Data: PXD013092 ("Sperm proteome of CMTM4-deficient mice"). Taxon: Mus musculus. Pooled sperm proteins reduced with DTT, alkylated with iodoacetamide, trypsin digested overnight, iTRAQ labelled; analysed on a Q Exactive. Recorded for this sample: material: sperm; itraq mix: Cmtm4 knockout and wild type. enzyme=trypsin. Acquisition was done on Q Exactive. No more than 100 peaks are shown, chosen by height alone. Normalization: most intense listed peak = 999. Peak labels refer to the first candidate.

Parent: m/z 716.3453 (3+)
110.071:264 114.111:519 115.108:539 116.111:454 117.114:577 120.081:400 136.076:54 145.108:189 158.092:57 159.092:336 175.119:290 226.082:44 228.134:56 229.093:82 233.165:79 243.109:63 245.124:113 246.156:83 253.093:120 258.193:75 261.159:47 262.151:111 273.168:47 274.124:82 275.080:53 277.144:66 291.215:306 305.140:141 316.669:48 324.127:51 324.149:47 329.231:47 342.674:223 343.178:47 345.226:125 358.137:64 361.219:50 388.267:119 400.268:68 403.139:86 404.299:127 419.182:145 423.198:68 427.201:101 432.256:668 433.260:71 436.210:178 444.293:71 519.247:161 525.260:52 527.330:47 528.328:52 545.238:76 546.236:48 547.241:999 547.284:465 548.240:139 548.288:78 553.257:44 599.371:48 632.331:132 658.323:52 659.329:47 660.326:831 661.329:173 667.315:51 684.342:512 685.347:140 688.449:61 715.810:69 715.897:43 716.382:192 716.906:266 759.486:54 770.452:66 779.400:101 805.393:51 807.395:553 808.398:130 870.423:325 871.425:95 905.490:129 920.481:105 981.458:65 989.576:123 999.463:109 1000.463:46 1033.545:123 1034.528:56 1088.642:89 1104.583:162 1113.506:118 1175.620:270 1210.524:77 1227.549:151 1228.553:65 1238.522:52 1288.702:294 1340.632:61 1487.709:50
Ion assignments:
* 175.119 = y1
* 262.151 = y2
* 361.219 = y3
* 432.256 = y4
* 547.284 = y5
* 684.342 = y6
* 342.674 = y6^2
* 870.423 = y7
* 999.463 = y8
* 1113.506 = y9
* 1227.549 = y10
* 1340.632 = y11
* 1487.709 = y12
* 305.140 = b1
* 419.182 = b2
* 547.241 = b3
* 660.326 = b4
* 807.395 = b5
* 920.481 = b6
* 1034.528 = b7
* 158.092 = y1-17
* 245.124 = y2-17
* 667.315 = y6-17
* 427.201 = y7-17^2
* 981.458 = y8-18
* 1210.524 = y10-17
* 277.144 = a1
* 519.247 = a3
* 632.331 = a4
* 779.400 = a5
* 228.134 = internal-IN
* 229.093 = internal-NN
* 233.165 = internal-IF-28
* 243.109 = internal-NQ
* 253.093 = internal-HD
* 261.159 = internal-IF
* 358.137 = internal-NNE
* 423.198 = internal-HDAV
* 110.071 = imm H
* 120.081 = imm F
* 159.092 = imm W
* 145.108 = whole tag
* 114.111 = tag reporter
* 115.108 = tag reporter
* 116.111 = tag reporter
* 117.114 = tag reporter
* 343.178 = y6^2+i
* 433.260 = y4+i
* 548.240 = b3+i
* 548.288 = y5+i
* 661.329 = b4+i
* 685.347 = y6+i
* 808.398 = b5+i
* 871.425 = y7+i
* 1000.463 = y8+i
* 1228.553 = y10+i
Candidate peptides:
1) (+144.10)-C(+57.02)NQIFINNEWHDAVSR (prob. 0.99)
Molecular formula: C90[13C]3H139N28[15N]O28S; Backbone bonds with an ion: 15 of 15; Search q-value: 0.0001; Protein match: Aldehyde dehydrogenase, mitochondrial (Aldh2, P47738); Protein positions: 38-53; Taxon: Mus musculus; Order not shown by the fragments: none